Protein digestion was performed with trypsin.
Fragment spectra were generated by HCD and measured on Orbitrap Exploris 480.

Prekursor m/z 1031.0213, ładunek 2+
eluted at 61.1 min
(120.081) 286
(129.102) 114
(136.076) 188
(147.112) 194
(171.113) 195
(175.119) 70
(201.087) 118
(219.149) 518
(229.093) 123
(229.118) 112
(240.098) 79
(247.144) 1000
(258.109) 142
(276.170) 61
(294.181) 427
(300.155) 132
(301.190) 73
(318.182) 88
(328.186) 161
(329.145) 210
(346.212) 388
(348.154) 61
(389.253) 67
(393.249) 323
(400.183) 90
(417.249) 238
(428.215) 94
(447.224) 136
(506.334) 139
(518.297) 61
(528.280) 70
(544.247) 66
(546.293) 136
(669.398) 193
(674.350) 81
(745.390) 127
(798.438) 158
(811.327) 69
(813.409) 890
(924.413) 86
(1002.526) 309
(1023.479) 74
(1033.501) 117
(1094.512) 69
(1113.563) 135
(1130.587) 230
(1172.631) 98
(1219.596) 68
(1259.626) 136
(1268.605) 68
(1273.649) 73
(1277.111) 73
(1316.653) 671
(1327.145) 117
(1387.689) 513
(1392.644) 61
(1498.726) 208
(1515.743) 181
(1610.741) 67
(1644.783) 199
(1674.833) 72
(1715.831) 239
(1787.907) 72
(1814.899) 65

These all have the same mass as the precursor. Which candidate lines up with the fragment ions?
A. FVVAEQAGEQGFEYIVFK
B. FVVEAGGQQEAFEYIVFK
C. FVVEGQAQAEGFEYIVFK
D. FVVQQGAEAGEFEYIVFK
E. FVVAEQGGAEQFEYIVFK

(A)
Matched ions (b and y): 22 for A, 14 for B, 12 for C, 11 for D and 18 for E.

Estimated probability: 99%
Annotated peaks:
| m/z | ion |
|---|---|
| 247.144 | b(2) |
| 1316.653 | y(11) |
| 219.149 | a(2) |
| 1387.689 | y(12) |
| 294.181 | y(2) |
| 346.212 | b(3) |
| 393.249 | y(3) |
| 1002.526 | y(8) |
| 120.081 | F immonium |
| 1715.831 | y(15) |
| 417.249 | b(4) |
| 1130.587 | y(9) |
| 329.145 | internal AEQ |
| 1498.726 | y(13)-17 |
| 1644.783 | y(14) |
| 171.113 | internal VA |
| 147.112 | y(1) |
| 669.398 | y(5) |
| 136.076 | Y immonium |
| 1515.743 | y(13) |
| 798.438 | y(6) |
| 258.109 | internal EQ |
| 506.334 | y(4) |
| 546.293 | b(5) |
| 1259.626 | y(10) |
| 1113.563 | y(9)-17 |
| 300.155 | internal VAE |
| 745.390 | b(7) |
| 201.087 | internal AE |
| 129.102 | y(1)-18 |
| 428.215 | internal VAEQ |
| 400.183 | internal AEQA |
| 674.350 | b(6) |
| 240.098 | internal EQ-18 |
| 528.280 | b(5)-18 |
| 389.253 | a(4) |
| 1814.899 | y(16) |
| 518.297 | a(5) |
| 1392.644 | b(13) |
| 276.170 | y(2)-18 |